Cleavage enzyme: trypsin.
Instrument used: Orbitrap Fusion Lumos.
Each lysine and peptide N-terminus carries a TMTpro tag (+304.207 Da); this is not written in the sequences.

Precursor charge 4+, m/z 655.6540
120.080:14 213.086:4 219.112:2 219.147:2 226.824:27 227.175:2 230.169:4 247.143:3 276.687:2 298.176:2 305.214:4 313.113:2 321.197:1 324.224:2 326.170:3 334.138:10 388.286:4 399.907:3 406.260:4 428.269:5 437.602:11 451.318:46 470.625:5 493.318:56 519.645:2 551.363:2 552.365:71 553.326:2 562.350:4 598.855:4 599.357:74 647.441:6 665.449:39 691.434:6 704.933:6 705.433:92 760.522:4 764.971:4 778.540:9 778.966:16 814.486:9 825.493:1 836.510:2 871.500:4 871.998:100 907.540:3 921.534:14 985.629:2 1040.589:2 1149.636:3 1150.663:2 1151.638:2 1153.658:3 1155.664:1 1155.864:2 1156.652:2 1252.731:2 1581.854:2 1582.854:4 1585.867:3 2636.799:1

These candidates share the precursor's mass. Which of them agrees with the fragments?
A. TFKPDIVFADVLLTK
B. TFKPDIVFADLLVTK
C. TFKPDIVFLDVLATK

Option A, TFKPDIVFADVLLTK. The number of matched b and y ions is 15 for A, 12 for B and 10 for C.

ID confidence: 0.99
Annotation: y1 451.318; y2 552.365; y2++ 276.687; y3 665.449; y4 778.540; b1 406.260; b2 553.326; b3 985.629; b3++ 493.318; b5++ 599.357; b7++ 705.433; b8++ 778.966; b9++ 814.486; b10++ 871.998; b11++ 921.534; y3-H2O 647.441; y3-H2O++ 324.224; y4-H2O 760.522; internal PD 213.086; internal FA 219.112; internal VF-CO 219.147; internal LL 227.175; internal VF 247.143; internal PDI 326.170; internal FAD 334.138; Imm-F 120.080; intact tag 305.214